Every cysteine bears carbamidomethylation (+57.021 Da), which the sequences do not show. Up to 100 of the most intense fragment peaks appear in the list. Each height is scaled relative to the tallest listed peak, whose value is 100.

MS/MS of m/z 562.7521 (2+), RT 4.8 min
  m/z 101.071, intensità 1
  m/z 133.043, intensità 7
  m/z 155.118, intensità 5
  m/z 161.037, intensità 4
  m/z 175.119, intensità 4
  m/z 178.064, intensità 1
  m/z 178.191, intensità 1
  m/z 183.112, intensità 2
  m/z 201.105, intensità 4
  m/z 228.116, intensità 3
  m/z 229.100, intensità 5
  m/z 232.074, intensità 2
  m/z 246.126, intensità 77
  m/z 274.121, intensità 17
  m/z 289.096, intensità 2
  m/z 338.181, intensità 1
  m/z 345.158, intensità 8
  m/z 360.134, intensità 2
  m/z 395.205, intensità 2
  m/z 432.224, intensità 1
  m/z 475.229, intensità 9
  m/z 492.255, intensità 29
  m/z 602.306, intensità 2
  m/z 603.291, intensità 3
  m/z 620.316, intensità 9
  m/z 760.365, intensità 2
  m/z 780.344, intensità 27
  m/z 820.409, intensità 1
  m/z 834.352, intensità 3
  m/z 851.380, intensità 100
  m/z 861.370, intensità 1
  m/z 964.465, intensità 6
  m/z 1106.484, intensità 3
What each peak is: 101.071 is imm(Q) | 133.043 is a1 | 175.119 is y1 | 232.074 is internal-AC | 246.126 is a2 | 274.121 is b2 | 289.096 is internal-CQ | 338.181 is y2 | 345.158 is b3 | 360.134 is internal-ACQ | 395.205 is y3 | 475.229 is y4-NH3 | 492.255 is y4 | 603.291 is y5-NH3 | 620.316 is y5 | 780.344 is y6 | 834.352 is y7-NH3 | 851.380 is y7 | 964.465 is y8
Proposed peptide: CIACQPGYR
Certainty: 0.99
Molecular formula: C46H73N15O14S2; Share of listed intensity explained: 89%; Cleavages seen: 8 of 8; Residues the ladder does not order: none

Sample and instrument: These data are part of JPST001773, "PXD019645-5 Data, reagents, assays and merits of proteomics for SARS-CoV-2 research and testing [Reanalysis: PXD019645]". Proteins were digested with trypsin. Which instrument? Orbitrap Fusion Lumos.